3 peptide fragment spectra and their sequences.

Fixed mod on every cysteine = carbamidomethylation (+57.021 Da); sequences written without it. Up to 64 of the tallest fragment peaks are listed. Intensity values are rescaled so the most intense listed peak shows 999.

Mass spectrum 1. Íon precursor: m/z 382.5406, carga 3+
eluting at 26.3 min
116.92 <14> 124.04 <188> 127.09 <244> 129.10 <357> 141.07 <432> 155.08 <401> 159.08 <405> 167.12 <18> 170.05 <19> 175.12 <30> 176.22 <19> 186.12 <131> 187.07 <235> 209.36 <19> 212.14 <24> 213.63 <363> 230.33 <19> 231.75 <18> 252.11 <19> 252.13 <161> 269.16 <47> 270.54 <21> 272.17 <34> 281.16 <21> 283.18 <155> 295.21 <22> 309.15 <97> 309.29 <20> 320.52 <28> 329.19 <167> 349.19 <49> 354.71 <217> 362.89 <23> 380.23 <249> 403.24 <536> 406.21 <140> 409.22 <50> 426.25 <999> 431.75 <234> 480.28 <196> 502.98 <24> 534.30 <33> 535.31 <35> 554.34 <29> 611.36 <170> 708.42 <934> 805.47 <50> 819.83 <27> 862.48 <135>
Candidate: GEPGPPGKPGPR 0.99
Matched intensity: 82%; Precursor neutral mass: 1144.600 Da
Peaks accounted for: 127.09 = internal-PG-CO; 155.08 = internal-PG; 159.08 = a(2); 175.12 = y(1); 186.12 = internal-GK; 187.07 = b(2); 213.63 = y(4) 2+; 252.13 = internal-PGP; 269.16 = y(5)-NH3 2+; 272.17 = y(2); 283.18 = internal-PGK; 309.15 = internal-GPPG; 320.52 = y(10) 3+; 329.19 = y(3); 349.19 = internal-PGPP; 354.71 = y(7) 2+; 380.23 = internal-PPGK; 403.24 = y(8) 2+; 406.21 = internal-PGPPG; 426.25 = y(4); 431.75 = y(9) 2+; 480.28 = y(10) 2+; 534.30 = internal-PGPPGK; 554.34 = y(5); 611.36 = y(6); 708.42 = y(7); 805.47 = y(8); 862.48 = y(9)

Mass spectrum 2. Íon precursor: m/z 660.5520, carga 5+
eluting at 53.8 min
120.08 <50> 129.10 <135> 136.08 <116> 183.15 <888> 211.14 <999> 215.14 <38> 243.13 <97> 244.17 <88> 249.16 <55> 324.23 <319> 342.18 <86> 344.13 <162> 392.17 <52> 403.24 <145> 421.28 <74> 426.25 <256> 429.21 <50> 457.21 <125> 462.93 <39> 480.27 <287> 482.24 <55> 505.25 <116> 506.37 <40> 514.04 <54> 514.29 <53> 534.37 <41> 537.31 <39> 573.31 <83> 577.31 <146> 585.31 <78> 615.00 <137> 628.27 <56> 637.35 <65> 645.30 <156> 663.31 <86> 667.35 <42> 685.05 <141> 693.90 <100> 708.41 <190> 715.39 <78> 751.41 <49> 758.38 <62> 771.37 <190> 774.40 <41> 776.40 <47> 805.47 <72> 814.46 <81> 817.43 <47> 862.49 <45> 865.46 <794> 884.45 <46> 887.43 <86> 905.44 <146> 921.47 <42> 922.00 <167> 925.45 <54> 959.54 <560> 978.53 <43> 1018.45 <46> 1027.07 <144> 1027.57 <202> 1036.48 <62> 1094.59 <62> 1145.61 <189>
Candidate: EGKGQYLEMPLPLLPMDLKGEPGPPGKPGPR 0.99
Matched intensity: 84%; Precursor neutral mass: 3297.724 Da
Peaks accounted for: 136.08 = imm Y; 183.15 = internal-PL-CO; 211.14 = internal-PL; 215.14 = internal-LE-CO; 243.13 = internal-LE; 324.23 = internal-LPL; 342.18 = internal-MPL; 344.13 = internal-PMD; 403.24 = y(8) 2+; 421.28 = internal-PLPL; 426.25 = y(4); 457.21 = internal-LPMD; 462.93 = y(14) 3+; 480.27 = y(10) 2+; 482.24 = b(5)-H2O; 534.37 = internal-PLPLL; 537.31 = y(5)-NH3; 573.31 = y(12) 2+; 577.31 = y(17) 3+; 585.31 = internal-PMDLK; 615.00 = y(18) 3+; 637.35 = y(13) 2+; 645.30 = b(6)-H2O; 663.31 = b(6); 667.35 = internal-PLLPMD; 685.05 = y(20) 3+; 693.90 = y(14) 2+; 708.41 = y(7); 751.41 = y(15) 2+; 758.38 = b(7)-H2O; 776.40 = b(7); 805.47 = y(8); 862.49 = y(9); 865.46 = y(17) 2+; 887.43 = b(8)-H2O; 905.44 = b(8); 922.00 = y(18) 2+; 959.54 = y(10); 978.53 = y(19) 2+; 1027.07 = y(20) 2+; 1027.57 = y(20) 2+ 13C; 1036.48 = b(9); 1145.61 = y(12)

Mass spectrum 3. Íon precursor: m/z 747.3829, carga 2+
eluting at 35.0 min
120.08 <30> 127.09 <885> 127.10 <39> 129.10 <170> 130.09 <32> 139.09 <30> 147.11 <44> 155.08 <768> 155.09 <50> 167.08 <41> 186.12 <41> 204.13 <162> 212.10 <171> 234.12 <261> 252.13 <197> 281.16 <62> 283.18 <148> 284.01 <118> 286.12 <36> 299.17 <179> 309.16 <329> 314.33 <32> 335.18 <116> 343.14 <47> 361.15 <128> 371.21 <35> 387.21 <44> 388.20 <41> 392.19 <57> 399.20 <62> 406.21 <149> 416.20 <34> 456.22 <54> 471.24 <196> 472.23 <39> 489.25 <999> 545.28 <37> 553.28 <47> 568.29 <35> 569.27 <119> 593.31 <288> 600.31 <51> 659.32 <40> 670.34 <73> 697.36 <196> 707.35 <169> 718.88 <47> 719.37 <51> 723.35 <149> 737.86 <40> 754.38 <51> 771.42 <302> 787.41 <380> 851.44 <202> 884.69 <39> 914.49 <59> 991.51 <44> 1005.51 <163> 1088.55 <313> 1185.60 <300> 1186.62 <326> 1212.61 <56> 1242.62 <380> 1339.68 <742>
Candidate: GPPGPPGFP(+15.99)GKPGMGK 0.95
Matched intensity: 68%; Precursor neutral mass: 1492.751 Da
Peaks accounted for: 120.08 = imm F; 127.09 = a(2); 129.10 = y(1)-H2O; 130.09 = y(1)-NH3; 147.11 = y(1); 155.08 = b(2); 186.12 = y(2)-H2O; 204.13 = y(2); 234.12 = b(3)-H2O; 252.13 = b(3); 281.16 = a(4); 283.18 = internal-GKP; 286.12 = internal-PGM; 299.17 = internal-P(+15.99)GK; 309.16 = b(4); 335.18 = y(3); 343.14 = internal-PGMG; 388.20 = b(5)-H2O; 392.19 = y(4); 399.20 = internal-PPGF; 406.21 = b(5); 489.25 = y(5); 569.27 = internal-PPGFP(+15.99)G; 593.31 = y(12) 2+; 600.31 = y(6)-NH3; 670.34 = y(14) 2+; 707.35 = b(8); 787.41 = y(8); 991.51 = y(10); 1005.51 = b(11); 1088.55 = y(11); 1339.68 = y(14)

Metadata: The specimen is from Homo sapiens. The enzyme used for digestion was trypsin. Fragmentation = HCD.